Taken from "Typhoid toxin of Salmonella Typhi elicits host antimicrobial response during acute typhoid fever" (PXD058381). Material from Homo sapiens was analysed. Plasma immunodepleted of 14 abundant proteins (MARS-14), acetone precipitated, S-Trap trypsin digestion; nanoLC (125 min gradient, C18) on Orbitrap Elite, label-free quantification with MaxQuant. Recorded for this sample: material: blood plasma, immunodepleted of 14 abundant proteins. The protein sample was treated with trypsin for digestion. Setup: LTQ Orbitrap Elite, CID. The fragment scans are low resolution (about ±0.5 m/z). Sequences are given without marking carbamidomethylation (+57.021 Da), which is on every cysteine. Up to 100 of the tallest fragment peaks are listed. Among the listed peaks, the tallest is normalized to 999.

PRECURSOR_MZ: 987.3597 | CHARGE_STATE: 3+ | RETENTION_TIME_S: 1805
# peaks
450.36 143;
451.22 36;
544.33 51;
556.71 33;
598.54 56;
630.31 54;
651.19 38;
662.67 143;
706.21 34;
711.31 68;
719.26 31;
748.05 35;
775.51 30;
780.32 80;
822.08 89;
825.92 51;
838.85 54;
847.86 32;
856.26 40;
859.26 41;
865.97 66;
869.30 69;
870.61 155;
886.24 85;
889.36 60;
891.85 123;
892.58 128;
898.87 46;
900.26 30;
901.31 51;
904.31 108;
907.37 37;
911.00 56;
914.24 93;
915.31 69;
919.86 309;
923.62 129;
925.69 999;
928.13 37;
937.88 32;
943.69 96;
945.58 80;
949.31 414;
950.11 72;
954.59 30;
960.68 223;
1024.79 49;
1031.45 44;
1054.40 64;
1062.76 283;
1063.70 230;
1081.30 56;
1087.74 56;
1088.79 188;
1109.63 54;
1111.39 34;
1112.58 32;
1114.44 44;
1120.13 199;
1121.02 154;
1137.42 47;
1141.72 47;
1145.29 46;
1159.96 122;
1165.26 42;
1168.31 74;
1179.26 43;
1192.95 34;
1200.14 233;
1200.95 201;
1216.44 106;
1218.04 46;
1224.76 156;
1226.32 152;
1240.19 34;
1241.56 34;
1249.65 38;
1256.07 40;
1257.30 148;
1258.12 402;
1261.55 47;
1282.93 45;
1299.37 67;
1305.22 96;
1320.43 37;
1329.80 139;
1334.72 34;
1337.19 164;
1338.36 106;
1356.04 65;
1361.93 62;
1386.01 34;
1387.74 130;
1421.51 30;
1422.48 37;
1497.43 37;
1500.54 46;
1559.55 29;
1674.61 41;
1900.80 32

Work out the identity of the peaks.
450.36 is y3 +FKR | 662.67 is y5 +PD | 1421.51 is y10 | 1062.76 is y15++ | 1120.13 is y16++ +D | 1200.14 is y17++ +C | 1257.30 is y18++ +N | 1337.19 is y19++ +C | 891.85 is y19+++ | 1387.74 is y20++ +T | 949.31 is y21+++ +A | 1114.44 is b9 | 1256.07 is b19++ | 1329.80 is b20++ +F | 1241.56 is y9-NH3 | 544.33 is b5-H2O | 925.69 is b14++ or y20+++ | 451.22 is y3 isotope

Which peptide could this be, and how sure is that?
DATCNCDYNCQHYM(+15.99)ECCPDFKR
Confidence: 0.99

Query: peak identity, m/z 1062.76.
It is y15++ at m/z 1062.76: the last 15 residues (YNCQHYMECCPDFKR), charge 2+.

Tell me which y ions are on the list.
y3, y5, y10, y15, y16, y17, y18, y19, y20 and y21.